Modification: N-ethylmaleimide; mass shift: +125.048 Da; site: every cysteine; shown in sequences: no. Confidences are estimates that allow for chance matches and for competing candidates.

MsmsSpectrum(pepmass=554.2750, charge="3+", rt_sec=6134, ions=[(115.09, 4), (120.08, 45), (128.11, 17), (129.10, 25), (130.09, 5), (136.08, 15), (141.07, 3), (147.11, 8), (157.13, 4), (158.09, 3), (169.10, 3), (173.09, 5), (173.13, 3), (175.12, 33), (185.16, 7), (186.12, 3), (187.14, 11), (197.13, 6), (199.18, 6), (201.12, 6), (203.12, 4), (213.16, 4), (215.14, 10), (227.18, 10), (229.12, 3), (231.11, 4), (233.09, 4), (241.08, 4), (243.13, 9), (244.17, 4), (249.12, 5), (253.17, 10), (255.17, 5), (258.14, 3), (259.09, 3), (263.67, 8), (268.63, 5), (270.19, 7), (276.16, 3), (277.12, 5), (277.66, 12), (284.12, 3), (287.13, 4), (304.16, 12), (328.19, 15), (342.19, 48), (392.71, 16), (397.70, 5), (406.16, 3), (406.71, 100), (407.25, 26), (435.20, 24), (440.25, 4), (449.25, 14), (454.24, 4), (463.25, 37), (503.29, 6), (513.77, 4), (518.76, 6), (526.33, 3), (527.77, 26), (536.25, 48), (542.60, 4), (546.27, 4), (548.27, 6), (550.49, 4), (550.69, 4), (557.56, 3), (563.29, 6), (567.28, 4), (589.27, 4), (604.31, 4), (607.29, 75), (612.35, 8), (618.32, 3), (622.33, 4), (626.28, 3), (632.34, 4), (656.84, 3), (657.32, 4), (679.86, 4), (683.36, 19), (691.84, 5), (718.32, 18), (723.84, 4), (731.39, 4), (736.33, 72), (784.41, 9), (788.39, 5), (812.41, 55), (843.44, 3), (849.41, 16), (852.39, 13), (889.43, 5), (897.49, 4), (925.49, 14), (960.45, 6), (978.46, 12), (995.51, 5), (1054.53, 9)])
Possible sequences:
* LRHFEELEATMER - confident
Molecular formula: C71H113N21O23S | Error: -0.4 ppm | Share of listed intensity explained: 71% | Bond coverage: 11 of 12 | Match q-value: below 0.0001 | Order not fixed by the main ion series: L1-R2
Ion assignments: 120.08: Imm-F, 158.09: y1-NH3, 173.09: int. AT, 175.12: y1, 215.14: int. EL-CO, 233.09: int. TM, 241.08: int. EE-H2O, 243.13: int. EL, 249.12: int. FE-CO, 253.17: b2-NH3, 259.09: int. EE, 268.63: y4 2+, 270.19: b2, 277.12: int. FE, 277.66: b4 2+, 287.13: y2-NH3, 304.16: y2, 342.19: b5 2+, 397.70: b6-H2O 2+, 406.16: int. FEE, 406.71: b6 2+, 407.25: b3, 435.20: y3, 454.24: b7-H2O 2+, 463.25: b7 2+, 518.76: b8-H2O 2+, 527.77: b8 2+, 536.25: y4, 548.27: precursor-H2O 3+, 563.29: b9 2+, 589.27: y5-H2O, 607.29: y5, 683.36: b5, 718.32: y6-H2O, 736.33: y6, 784.41: a6, 812.41: b6, 849.41: y7, 897.49: a7, 925.49: b7, 960.45: y8-H2O, 978.46: y8, 1054.53: b8

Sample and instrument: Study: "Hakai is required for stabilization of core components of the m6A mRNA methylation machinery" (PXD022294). The sample comes from Drosophila melanogaster. The sample: strain: S2R+; material: cells; genotype: control knockdown (lacZ dsRNA). Protease used: trypsin. Mass spectrometer: Q Exactive Plus. Fragmentation method: HCD.